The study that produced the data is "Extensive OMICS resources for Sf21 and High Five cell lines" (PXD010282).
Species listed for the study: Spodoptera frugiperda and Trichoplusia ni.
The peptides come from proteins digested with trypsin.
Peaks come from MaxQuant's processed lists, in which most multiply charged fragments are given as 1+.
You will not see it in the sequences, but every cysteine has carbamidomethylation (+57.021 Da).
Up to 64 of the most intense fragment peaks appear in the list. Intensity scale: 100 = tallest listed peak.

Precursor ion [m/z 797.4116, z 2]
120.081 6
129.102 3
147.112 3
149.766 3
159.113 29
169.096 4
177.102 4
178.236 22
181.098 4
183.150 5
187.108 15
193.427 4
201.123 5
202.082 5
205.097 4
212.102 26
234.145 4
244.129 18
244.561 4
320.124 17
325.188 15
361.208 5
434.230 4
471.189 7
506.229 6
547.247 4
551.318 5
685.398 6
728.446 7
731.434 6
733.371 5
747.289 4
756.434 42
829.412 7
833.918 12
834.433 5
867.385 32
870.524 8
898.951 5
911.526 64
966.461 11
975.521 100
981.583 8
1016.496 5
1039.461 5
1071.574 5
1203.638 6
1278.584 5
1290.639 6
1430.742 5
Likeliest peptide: SVGFDIPM[Oxidation]GTVLVDK
Reliability: confident, 99%
PTMs: oxidation on M8
Formula: C71H116N16O23S
Monoisotopic mass: 1592.8120 Da
Matched intensity: 49%
Organism: Trichoplusia ni
Neutral mass: 1592.809 Da
Order not fixed by the main ion series: S1-V2, P7-M8, G9-L12, V13-D14
Matched peaks:
imm(F) 120.081
y1-H2O 129.102
y1 147.112
a2 159.113
b2-H2O 169.096
b2 187.108
b3 244.129
int GFD 320.124
y3 361.208
b5 506.229
y7 731.434
y9-CH4SO 911.526
y9 975.521
y10-NH3 1071.574
y11 1203.638